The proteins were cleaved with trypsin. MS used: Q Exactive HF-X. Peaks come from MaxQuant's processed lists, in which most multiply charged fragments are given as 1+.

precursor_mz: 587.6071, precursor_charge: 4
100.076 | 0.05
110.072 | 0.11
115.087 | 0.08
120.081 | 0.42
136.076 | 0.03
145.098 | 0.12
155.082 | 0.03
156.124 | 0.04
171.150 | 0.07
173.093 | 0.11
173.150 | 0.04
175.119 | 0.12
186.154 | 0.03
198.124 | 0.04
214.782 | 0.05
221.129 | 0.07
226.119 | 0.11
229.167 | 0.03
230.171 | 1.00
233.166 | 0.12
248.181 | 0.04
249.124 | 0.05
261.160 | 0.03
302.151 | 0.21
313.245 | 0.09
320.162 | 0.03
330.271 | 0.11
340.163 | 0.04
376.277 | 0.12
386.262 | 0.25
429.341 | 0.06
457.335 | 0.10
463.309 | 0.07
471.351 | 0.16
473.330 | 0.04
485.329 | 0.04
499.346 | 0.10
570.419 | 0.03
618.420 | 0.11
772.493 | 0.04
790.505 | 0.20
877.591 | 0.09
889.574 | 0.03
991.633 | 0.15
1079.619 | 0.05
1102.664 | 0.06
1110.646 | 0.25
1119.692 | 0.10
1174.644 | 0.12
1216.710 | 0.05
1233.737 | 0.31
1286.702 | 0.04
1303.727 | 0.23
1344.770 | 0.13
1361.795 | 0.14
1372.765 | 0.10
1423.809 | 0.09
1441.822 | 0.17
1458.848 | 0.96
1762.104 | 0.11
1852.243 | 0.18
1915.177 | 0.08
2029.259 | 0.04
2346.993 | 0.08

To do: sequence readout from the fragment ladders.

The precursor ion (m/z 587.6071, charge 4+) has a neutral mass of 2346.399 Da.

y ions, from the C-terminus, starting at water plus a proton (19.018):
y1 376.277: +357.259 = K(+229.16)
y2 463.309: +87.032 = S
y4 877.591: +414.282 = a gap that may be G + K(+229.16) (this step gives no order)
y5 991.633: +114.042 = N
y6 1119.692: +128.059 = Q
y7 1233.737: +114.045 = N
y8 1361.795: +128.058 = Q
y9 1458.848: +97.053 = P
y11 1915.177: +456.329 = a gap that may be K(+229.16) + V (this step gives no order)
From the last y ion to the intact peptide (MH+): 432.23 = a gap that this step does not resolve

Start at 1.007 (a proton) and follow the b series from the N-terminus:
b2 173.093: +172.086 = a gap that may be A + T (this step gives no order)
b3 320.162: +147.069 = F
b5 790.505: +470.343 = a gap that may be K(+229.16) + L/I (this step gives no order)
b6 889.574: +99.069 = V

Across the two ladders, b 320.162 to the complement of y 1915.177: 113.07 = L/I
Across the two ladders, b 790.505 to the complement of y 1915.177: 357.27 = K(+229.16)

These singly charged ions give only part of the sequence: <gap 172.086>FLK[TMT6plex]VPQNQN<gap 414.282>SK[TMT6plex]. L = Leu or Ile.

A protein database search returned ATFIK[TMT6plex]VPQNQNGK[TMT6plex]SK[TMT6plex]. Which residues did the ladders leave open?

172.086 Da is AT, whose residues add up to 172.085.
414.282 Da is GK[TMT6plex], whose residues add up to 414.279.
Its calculated mass is 2346.399 Da, and the precursor gives 2346.399.

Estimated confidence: 99%
Explained peaks: 120.081 F immonium, 145.098 a2, 155.082 b2-18, 173.093 b2, 198.124 internal PQ-28, 221.129 internal TF-28, 226.119 internal PQ, 230.171 intact tag, 233.166 internal FI-28, 249.124 internal TF, 261.160 internal FI, 302.151 b3-18, 320.162 b3, 340.163 internal PQN, 376.277 y1, 429.341 internal K[TMT6plex]V-28, 457.335 internal K[TMT6plex]V, 463.309 y2, 471.351 internal IK[TMT6plex], 570.419 internal IK[TMT6plex]V, 618.420 internal FIK[TMT6plex], 772.493 b5-18, 790.505 b5, 877.591 y4, 889.574 b6, 991.633 y5, 1102.664 y6-17, 1119.692 y6, 1216.710 y7-17, 1233.737 y7, 1344.770 y8-17, 1361.795 y8, 1441.822 y9-17, 1458.848 y9, 1915.177 y11